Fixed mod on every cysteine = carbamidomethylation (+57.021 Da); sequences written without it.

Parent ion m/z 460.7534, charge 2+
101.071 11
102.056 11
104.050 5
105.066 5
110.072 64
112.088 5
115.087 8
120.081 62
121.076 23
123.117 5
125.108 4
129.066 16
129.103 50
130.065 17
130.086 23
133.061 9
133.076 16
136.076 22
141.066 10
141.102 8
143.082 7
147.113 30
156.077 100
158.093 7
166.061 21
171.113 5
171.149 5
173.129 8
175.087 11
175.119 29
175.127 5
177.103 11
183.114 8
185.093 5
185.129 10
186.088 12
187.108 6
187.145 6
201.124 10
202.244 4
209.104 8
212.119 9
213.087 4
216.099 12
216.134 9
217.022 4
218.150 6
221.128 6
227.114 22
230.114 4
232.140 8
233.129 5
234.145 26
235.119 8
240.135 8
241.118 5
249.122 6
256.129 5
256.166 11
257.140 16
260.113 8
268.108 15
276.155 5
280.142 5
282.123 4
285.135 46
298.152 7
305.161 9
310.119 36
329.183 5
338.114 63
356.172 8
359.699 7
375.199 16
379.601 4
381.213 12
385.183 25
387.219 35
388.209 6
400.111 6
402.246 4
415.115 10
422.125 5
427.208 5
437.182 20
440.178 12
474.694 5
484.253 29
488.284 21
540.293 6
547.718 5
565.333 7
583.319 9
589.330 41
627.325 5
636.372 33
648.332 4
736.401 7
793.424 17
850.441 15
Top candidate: FHAALFSK
Confidence: high, 99%
Precursor mass error: +0.7 ppm
Matched intensity: 31%
Bond coverage: 7 of 7
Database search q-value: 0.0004
From protein: Possible conserved membrane or secreted protein (Rv2969c, O33272)
Observed mass: 919.492 Da
Peak labels:
110.072: H immonium
120.081: F immonium
129.103: y1-H2O
285.135: b2
387.219: y7 2+
636.372: y6
147.113: y1
234.145: y2
130.086: y1-NH3
257.140: a2
381.213: y3
256.166: AAL internal
216.134: y2-H2O
356.172: b3
565.333: y5
540.293: b5
280.142: HAA internal
427.208: b4
Probable second peptide in the scan: AGGFTLAER, 2+, precursor 461.24. Ions: b2 129.066, y1 175.119, b3 186.088, y3 375.199, y4 488.284, y5 589.330, y6 736.401, y7 793.424, y8 850.441

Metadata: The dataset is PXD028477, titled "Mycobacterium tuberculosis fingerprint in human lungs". Species listed for the study: Homo sapiens and Mycobacterium tuberculosis H37Rv. The sample: material: exhaled breath condensate; extract: total protein, trypsin digest. The protease here was trypsin. Spectra were acquired on Q Exactive HF-X.